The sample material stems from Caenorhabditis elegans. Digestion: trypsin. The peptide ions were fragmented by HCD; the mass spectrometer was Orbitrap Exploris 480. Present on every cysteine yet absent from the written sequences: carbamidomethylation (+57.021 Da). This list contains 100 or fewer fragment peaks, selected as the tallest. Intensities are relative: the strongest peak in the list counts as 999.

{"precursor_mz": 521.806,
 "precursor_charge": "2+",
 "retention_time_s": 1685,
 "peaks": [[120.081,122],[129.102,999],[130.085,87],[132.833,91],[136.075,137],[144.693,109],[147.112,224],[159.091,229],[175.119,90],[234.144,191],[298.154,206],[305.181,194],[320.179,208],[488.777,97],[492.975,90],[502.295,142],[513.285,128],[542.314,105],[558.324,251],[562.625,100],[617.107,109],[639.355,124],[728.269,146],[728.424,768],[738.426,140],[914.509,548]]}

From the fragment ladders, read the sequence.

At charge 2+, a precursor m/z of 521.806 gives a neutral mass of 1041.597 Da.

y series read C-terminus first; origin at water plus a proton (19.018):
y1 147.112: +128.094 = K
y2 234.144: +87.032 = S
y3 305.181: +71.037 = A
y ion 558.324: +253.143 = a gap that could be P + R
y ion 728.424: +170.100 = a gap that could be A + V, or G + L/I
y ion 914.509: +186.085 = W
End of the y ladder to MH+: 128.10 = K

b series, read from the N-terminus, starting from a proton (1.007):
b ion 542.314: +541.307 = a gap that this step does not resolve
b ion 639.355: +97.041 = P
b ion 738.426: +99.071 = V
Delta mass, final b ion to full peptide (MH+ minus water): 286.17 = a gap that this step does not resolve

Across the two ladders, b 542.314 to the complement of y 558.324: 57.03 = G

These singly charged ions give only part of the sequence: KW{170.100}GPVASK.

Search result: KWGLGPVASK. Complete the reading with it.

170.100 = GL (calculated 170.106)
Calculated mass 1041.597 Da; observed 1041.597 Da.

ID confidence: secure, 99%
Fragment assignments: y(1)-H2O (129.102); y(8) (728.424); y(9) (914.509); y(6) (558.324); imm(W) (159.091); y(1) (147.112); b(6) 2+ (320.179); b(2)-NH3 (298.154); y(3) (305.181); y(2) (234.144); b(7) (738.426); p-NH3 2+ (513.285); b(6) (639.355); b(5) (542.314); y(1)-NH3 (130.085)